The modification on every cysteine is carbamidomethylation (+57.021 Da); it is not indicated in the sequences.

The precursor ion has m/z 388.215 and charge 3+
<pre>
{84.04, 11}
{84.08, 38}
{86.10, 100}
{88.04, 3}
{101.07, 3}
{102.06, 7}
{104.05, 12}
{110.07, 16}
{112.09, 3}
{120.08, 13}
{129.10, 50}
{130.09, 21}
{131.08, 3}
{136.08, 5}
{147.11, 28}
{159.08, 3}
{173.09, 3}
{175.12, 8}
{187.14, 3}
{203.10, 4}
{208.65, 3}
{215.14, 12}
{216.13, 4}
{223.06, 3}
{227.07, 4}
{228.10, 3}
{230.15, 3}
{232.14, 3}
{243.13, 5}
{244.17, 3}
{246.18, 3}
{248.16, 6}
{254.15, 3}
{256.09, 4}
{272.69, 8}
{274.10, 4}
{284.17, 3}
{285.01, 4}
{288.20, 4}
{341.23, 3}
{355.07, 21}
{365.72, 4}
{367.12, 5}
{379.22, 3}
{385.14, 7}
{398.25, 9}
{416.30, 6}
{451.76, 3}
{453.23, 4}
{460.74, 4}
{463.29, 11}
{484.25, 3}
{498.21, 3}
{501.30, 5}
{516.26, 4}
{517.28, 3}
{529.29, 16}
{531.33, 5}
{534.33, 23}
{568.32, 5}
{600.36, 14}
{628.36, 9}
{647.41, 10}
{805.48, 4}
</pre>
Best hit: IEDGTLASKTK
Confidence: near certain
Formula: C49H87N13O19
Share of listed intensity explained: 57%
Bonds covered: 7 of 10
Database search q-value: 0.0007
Peak annotations: imm. E-H2O = 84.04, imm. K-NH3 = 84.08, imm. L/I = 86.10, imm. D = 88.04, imm. E = 102.06, y1-H2O = 129.10, y1-NH3 = 130.09, y1 = 147.11, a2 = 215.14, y2-H2O = 230.15, b2 = 243.13, y2 = 248.16, int DGT-H2O = 256.09, int DGT = 274.10, y7-H2O^2 = 365.72, y4 = 463.29, y5 = 534.33, y6 = 647.41, y8 = 805.48

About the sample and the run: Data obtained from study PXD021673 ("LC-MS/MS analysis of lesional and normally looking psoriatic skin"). The biological source of the sample is Homo sapiens. Proteins were digested with trypsin. MS instrument: Q Exactive | fragmentation: HCD.